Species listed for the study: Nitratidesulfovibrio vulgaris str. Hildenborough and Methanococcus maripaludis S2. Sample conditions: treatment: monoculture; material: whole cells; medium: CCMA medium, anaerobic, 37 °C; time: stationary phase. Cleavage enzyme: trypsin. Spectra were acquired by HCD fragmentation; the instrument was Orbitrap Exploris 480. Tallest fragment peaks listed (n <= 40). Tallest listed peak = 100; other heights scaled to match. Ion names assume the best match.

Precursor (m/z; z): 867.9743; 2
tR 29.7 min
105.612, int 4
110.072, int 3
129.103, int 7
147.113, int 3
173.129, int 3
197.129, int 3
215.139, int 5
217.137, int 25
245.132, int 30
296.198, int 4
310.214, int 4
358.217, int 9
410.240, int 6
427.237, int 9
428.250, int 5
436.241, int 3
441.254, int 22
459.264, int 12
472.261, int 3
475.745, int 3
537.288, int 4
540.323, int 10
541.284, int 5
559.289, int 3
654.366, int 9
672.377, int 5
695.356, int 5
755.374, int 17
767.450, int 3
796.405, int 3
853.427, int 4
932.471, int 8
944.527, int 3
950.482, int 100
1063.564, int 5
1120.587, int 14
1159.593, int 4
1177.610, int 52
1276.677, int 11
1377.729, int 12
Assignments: 147.113 y1, 436.241 y4, 537.288 y5, 695.356 y7, 796.405 y8, 853.427 y9, 950.482 y10, 475.745 y10^2, 1063.564 y11, 1120.587 y12, 1177.610 y13, 1276.677 y14, 1377.729 y15, 245.132 b2, 358.217 b3, 459.264 b4, 672.377 b7, 129.103 y1-H2O, 932.471 y10-H2O, 1159.593 y13-H2O, 441.254 b4-H2O, 540.323 b5-H2O, 654.366 b7-H2O, 767.450 b8-H2O, 217.137 a2, 197.129 int IT-H2O, 215.139 int IT
Proposed peptide: MIITVGGLPGTGTTTTSK (prob. 99%)
Modifications: none; Formula: C74H131N19O26S; Calculated monoisotopic mass: 1733.9233 Da; Mass error: +6.2 ppm; Organism: Methanococcus maripaludis; Observed mass: 1733.934 Da; Stretches of unproven order: M1-I2, G12-T13, T15-S17